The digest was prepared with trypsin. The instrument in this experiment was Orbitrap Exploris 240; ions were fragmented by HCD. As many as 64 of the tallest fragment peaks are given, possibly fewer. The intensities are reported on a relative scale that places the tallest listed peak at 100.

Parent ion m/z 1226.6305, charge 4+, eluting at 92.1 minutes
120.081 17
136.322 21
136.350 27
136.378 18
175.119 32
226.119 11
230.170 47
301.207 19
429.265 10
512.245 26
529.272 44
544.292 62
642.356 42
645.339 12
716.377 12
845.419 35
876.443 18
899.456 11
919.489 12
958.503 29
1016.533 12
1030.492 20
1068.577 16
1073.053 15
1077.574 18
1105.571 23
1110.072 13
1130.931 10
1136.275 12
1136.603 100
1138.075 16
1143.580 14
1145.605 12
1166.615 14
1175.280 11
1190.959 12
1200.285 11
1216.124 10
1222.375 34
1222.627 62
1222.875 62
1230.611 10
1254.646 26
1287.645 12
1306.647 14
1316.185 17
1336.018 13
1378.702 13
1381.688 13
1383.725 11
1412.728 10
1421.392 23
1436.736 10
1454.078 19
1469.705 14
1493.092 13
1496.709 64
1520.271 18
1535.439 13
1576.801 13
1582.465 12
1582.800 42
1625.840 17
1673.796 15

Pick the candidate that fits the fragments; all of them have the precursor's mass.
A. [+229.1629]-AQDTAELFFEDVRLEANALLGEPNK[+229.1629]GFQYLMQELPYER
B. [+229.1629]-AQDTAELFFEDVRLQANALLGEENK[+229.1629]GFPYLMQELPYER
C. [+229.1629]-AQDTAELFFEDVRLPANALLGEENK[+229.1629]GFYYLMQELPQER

(C)

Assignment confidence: 0.99
Fragment assignments: immonium F (120.081), y1 (175.119), int. PQ (226.119), tag ion (230.170), b1 (301.207), b2 (429.265), y4-NH3 (512.245), y4 (529.272), b3 (544.292), y5 (642.356), b4 (645.339), b5 (716.377), b6 (845.419), b13^2 (876.443), y7 (899.456), b7 (958.503), y8 (1030.492), y15^2 (1073.053), b25^3 (1077.574), b8 (1105.571), y27^3 (1136.603), y9 (1143.580), b27^3 (1145.605), precursor-NH3^4 (1222.375), precursor-NH3^4 isotope (1222.627), precursor-NH3^4 2nd isotope (1222.875), y18^2 (1230.611), y10 (1306.647), b10 (1381.688), b33^3 (1421.392), y35^3 (1454.078), y11 (1469.705), b11 (1496.709), y24^2 (1520.271), y13 (1673.796)